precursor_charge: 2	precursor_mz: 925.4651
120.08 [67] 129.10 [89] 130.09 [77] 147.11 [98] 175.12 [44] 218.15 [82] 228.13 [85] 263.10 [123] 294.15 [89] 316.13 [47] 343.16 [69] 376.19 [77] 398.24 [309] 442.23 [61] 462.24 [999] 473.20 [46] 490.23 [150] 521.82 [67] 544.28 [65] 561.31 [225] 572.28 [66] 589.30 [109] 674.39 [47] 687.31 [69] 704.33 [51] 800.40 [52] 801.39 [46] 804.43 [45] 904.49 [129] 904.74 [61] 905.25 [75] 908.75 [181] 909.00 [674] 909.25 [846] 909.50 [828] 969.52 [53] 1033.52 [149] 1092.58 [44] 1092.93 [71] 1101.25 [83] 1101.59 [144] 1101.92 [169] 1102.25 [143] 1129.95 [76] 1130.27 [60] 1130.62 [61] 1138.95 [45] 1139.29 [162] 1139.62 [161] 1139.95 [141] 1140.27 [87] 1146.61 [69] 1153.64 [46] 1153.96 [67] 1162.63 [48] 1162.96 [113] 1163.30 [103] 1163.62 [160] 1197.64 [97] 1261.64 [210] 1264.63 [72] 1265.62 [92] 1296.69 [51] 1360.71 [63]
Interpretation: FDLNVDIETEIVPAM[Oxidation]K
Match confidence: 99%
Runners-up: nothing close
Chemical formula: C82H132N18O28S; Monoisotopic mass: 1848.9179 Da; Mass error: -1.2 ppm; Backbone bonds with an ion: 12 of 15; Protein: Pleckstrin homology domain-containing family G member 5 (PLEKHG5, O94827); Location: 81-96; Organism: Homo sapiens; Observed mass: 1848.916 Da; Residues the ladder does not order: F1-D2, T9-E10, P13-A14
Fragment ions:
120.08 [67][imm(F)] 129.10 [89][y1-H2O] 130.09 [77][y1-NH3] 147.11 [98][y1] 175.12 [44][unassigned] 218.15 [82][unassigned] 228.13 [85][unassigned] 263.10 [123][b2] 294.15 [89][y2] 316.13 [47][internal-PAM[Oxidation]] 343.16 [69][internal-DLN] 376.19 [77][b3] 398.24 [309][y4-CH4SO] 442.23 [61][internal-DLNV] 462.24 [999][y4] 473.20 [46][b4-NH3] 490.23 [150][b4] 521.82 [67][unassigned] 544.28 [65][y5-NH3] 561.31 [225][y5] 572.28 [66][b5-NH3] 589.30 [109][b5] 674.39 [47][y6] 687.31 [69][b6-NH3] 704.33 [51][b6] 800.40 [52][unassigned] 801.39 [46][unassigned] 804.43 [45][unassigned] 904.49 [129][y8] 904.74 [61][unassigned] 905.25 [75][unassigned] 908.75 [181][unassigned] 909.00 [674][unassigned] 909.25 [846][unassigned] 909.50 [828][unassigned] 969.52 [53][y9-CH4SO] 1033.52 [149][y9] 1092.58 [44][unassigned] 1092.93 [71][unassigned] 1101.25 [83][unassigned] 1101.59 [144][unassigned] 1101.92 [169][unassigned] 1102.25 [143][unassigned] 1129.95 [76][unassigned] 1130.27 [60][unassigned] 1130.62 [61][unassigned] 1138.95 [45][unassigned] 1139.29 [162][unassigned] 1139.62 [161][unassigned] 1139.95 [141][unassigned] 1140.27 [87][unassigned] 1146.61 [69][y10] 1153.64 [46][unassigned] 1153.96 [67][unassigned] 1162.63 [48][unassigned] 1162.96 [113][unassigned] 1163.30 [103][unassigned] 1163.62 [160][unassigned] 1197.64 [97][y11-CH4SO] 1261.64 [210][y11] 1264.63 [72][unassigned] 1265.62 [92][unassigned] 1296.69 [51][unassigned] 1360.71 [63][y12]

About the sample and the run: Sample origin: Homo sapiens. Protein digestion was performed with trypsin. Fragment ions were generated by HCD.